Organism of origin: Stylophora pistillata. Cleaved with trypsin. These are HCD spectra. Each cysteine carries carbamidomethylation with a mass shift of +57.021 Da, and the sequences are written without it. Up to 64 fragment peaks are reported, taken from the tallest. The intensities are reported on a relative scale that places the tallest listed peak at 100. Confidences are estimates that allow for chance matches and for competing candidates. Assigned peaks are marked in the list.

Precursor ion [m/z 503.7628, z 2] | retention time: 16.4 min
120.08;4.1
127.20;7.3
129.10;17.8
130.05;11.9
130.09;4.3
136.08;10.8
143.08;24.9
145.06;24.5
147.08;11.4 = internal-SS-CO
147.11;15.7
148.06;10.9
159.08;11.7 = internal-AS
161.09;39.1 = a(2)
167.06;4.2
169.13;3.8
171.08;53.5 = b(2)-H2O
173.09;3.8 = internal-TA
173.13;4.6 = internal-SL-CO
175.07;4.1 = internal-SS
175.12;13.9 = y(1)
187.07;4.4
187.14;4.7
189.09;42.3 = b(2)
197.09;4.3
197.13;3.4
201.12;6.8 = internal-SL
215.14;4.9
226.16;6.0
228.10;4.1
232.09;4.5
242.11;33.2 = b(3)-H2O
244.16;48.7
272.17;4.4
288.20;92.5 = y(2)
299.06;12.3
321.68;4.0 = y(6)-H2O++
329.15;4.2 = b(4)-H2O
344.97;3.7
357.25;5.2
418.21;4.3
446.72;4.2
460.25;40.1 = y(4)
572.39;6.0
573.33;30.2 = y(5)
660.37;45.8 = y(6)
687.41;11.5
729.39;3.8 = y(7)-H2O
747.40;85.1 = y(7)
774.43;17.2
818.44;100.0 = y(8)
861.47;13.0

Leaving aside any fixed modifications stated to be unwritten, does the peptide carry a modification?
No modification to report.

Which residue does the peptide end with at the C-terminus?
R (arginine).

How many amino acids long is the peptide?
The peptide has 10 residues.

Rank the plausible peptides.
STASSLGDLR
Certainty: almost certain, 99%
Also possible: n/a

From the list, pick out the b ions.
b2.

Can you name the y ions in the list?
y1, y2, y4, y5, y6, y7 and y8.

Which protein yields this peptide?
Talin-1 (TLN1, A0A2B4RDD9), residues 1048 to 1057.